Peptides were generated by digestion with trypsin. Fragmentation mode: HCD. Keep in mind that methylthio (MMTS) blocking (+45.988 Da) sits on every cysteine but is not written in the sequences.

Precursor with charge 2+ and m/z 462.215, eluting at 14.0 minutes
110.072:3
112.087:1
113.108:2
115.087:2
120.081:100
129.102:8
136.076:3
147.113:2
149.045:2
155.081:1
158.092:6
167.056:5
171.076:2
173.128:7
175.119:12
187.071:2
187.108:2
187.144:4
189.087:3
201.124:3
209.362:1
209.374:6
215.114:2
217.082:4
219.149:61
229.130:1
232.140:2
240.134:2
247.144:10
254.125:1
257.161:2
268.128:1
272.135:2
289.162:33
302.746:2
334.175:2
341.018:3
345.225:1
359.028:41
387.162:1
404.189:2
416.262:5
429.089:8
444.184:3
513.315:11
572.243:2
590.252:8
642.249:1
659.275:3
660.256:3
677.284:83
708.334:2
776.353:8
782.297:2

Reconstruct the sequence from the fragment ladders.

The precursor has m/z 462.215 and charge 2+, which gives a neutral mass of 922.415 Da.

y series, C-terminal end first, starting from the mass of water plus a proton (19.018):
y1 175.119: +156.101 = R
y2 232.140: +57.021 = G
y3 289.162: +57.022 = G
y4 404.189: +115.027 = D
y? 590.252: +186.063 = perhaps W, or A + D, or E + G (order unknown)
y? 677.284: +87.032 = S
y? 776.353: +99.069 = V
From the last y ion to the intact peptide (MH+): 147.07 = F

Take a proton (1.007) as the start and read the b series from the N-terminus:
b2 247.144: +246.137 = perhaps F + V (order unknown)
b3 334.175: +87.031 = S

These singly charged ions give only part of the sequence: FVS[186.063]DGGR.

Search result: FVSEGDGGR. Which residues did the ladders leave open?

186.063: EG, 186.064 by calculation
The peptide's calculated mass is 922.414 Da.

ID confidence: firm
Peaks accounted for:
112.09: imm. R-NH3
120.08: imm. F
158.09: y1-NH3
175.12: y1
187.07: int EG
187.11: int VS
189.09: int SE-CO
215.11: y2-NH3
217.08: int SE
219.15: a2
232.14: y2
247.14: b2
272.14: y3-NH3
289.16: y3
334.18: b3
387.16: y4-NH3
404.19: y4
444.18: y5-NH3
572.24: y6-H2O
590.25: y6
659.28: y7-H2O
660.26: y7-NH3
677.28: y7
776.35: y8